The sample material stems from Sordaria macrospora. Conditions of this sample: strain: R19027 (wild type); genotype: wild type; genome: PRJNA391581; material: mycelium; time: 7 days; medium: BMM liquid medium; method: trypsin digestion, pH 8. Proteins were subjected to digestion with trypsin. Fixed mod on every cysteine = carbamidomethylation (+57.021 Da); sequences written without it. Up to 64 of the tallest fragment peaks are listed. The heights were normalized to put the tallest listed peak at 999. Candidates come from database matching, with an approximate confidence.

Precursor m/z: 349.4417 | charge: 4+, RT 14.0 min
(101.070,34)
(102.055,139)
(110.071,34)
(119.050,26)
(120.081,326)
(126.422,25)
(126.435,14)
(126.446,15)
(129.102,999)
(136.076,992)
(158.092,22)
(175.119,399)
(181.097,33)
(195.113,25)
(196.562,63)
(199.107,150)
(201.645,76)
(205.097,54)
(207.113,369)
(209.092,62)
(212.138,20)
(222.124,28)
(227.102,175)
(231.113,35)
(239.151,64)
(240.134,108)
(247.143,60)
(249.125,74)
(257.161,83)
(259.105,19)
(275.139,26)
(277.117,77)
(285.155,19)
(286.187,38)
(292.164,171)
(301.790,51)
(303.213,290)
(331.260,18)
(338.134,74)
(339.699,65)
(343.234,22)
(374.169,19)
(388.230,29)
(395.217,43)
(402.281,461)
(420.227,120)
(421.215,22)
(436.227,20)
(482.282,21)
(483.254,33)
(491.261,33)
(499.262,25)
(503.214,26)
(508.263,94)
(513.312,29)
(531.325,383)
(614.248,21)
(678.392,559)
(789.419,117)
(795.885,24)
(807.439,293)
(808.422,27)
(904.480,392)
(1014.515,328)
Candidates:
1. AYKQPEFEVKR - 99%
Formula: C64H99N17O18; Calculated monoisotopic mass: 1393.7354 Da; Mass error: +1.6 ppm; Protein: PX domain-containing protein (SMACR_04449, A0A8S8ZUJ2); Position in protein: 211-221; Neutral mass: 1393.738 Da; Stretches of unproven order: A1-Q4
Identified fragments: [(101.070, "imm(Q)"), (102.055, "imm(E)"), (120.081, "imm(F)"), (136.076, "imm(Y)"), (158.092, "y1-NH3"), (175.119, "y1"), (199.107, "int PE-CO"), (201.645, "y3^2"), (207.113, "a2"), (209.092, "int PE-H2O"), (227.102, "int PE"), (249.125, "int EF-CO"), (257.161, "y4-H2O^2"), (259.105, "int EF-H2O"), (277.117, "int EF"), (286.187, "y2-NH3"), (292.164, "int YK"), (303.213, "y2"), (339.699, "y5^2"), (374.169, "int PEF"), (395.217, "y6-H2O^2"), (402.281, "y3"), (483.254, "int KQPE"), (491.261, "b4"), (503.214, "int PEFE"), (508.263, "y8-NH3^2"), (513.312, "y4-H2O"), (531.325, "y4"), (678.392, "y5"), (789.419, "y6-H2O"), (807.439, "y6"), (904.480, "y7")]